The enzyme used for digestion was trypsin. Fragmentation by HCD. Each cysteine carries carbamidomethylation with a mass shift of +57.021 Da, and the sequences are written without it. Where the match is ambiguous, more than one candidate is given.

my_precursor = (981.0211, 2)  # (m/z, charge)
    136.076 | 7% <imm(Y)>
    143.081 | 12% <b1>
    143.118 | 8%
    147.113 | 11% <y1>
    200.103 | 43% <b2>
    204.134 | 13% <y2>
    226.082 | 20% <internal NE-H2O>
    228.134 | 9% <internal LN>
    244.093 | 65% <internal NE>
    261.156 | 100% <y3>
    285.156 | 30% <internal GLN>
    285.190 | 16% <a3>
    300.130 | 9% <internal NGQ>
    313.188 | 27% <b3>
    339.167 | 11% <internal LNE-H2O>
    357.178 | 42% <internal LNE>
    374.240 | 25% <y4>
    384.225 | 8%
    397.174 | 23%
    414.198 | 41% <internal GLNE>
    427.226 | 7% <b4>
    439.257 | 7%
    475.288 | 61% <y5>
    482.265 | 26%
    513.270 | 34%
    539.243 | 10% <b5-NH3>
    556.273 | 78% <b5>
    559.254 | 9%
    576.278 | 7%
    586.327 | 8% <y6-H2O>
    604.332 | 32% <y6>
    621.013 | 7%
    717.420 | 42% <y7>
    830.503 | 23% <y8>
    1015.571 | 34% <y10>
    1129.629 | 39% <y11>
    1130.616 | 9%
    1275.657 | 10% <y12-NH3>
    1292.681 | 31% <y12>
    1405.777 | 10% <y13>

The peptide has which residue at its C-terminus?
That is lysine (K).

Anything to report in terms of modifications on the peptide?
Yes. To report: carbamylation on the N-terminus.

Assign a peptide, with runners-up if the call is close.
(carb)-VGLNELYNGQILETIGGK
Match probability: 99%

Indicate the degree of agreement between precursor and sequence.
theoretical_mz=981.0206; error=+0.6 ppm.

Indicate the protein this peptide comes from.
Periostin (POSTN, Q15063), residues 438 to 455.

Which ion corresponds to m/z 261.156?
The peak at m/z 261.156 comes from y3, that is, the last 3 residues (GGK), charge 1+.

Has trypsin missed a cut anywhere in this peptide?
No.